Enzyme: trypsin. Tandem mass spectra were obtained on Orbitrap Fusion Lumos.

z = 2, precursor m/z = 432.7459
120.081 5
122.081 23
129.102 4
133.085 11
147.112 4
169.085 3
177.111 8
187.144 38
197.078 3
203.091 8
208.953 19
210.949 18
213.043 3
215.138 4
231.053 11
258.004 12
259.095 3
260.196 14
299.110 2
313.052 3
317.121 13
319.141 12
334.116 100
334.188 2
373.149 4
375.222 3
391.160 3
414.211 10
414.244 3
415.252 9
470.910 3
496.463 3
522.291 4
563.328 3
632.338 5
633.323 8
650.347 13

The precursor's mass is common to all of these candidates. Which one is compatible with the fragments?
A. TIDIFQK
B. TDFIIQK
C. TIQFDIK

Option: C; peptide: TIQFDIK.

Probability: 0.99
Interpreted peaks: a2 (187.14) | y2 (260.20) | y5 (650.35) | y5-NH3 (633.32) | F immonium (120.08) | y5-H2O (632.34) | y1 (147.11) | b2 (215.14) | y4 (522.29) | y1-H2O (129.10) | y3 (375.22) | internal QFD (391.16)